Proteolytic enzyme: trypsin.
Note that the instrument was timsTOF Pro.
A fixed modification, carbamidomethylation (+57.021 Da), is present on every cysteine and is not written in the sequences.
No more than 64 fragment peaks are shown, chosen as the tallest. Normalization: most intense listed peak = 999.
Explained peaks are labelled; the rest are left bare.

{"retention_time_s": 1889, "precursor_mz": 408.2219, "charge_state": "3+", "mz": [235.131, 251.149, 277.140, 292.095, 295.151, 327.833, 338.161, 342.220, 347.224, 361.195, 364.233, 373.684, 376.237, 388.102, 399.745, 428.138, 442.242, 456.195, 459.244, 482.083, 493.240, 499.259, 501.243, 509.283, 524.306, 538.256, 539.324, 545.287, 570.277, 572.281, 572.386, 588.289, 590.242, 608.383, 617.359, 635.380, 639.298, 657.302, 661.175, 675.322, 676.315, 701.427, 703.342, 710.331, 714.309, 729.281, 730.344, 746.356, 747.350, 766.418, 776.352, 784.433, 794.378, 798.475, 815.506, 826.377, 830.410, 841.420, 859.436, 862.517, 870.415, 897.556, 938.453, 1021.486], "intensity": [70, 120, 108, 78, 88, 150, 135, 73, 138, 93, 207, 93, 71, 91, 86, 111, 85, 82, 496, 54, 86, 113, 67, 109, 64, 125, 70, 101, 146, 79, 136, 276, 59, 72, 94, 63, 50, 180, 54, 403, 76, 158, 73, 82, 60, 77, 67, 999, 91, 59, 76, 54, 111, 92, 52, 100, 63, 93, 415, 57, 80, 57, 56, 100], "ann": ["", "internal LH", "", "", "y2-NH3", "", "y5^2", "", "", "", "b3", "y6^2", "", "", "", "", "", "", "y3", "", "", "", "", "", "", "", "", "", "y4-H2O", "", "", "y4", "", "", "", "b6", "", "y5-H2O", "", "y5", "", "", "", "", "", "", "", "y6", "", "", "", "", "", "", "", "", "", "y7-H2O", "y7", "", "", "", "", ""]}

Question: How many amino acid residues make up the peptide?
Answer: 10 residues in total.

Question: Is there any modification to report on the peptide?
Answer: Nope.

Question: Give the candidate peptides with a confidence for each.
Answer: LLHIASEFHR
Est. probability: 99%
Other candidates: n/a

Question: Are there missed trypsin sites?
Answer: Missed cleavages: none.

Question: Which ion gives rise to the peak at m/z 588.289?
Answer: The ion y4 accounts for m/z 588.289: the last 4 residues (EFHR), charge 1+.

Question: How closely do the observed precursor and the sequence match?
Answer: The mass error is -14.7 ppm, as the calculated m/z is 408.2279.

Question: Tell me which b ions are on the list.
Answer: b3 and b6.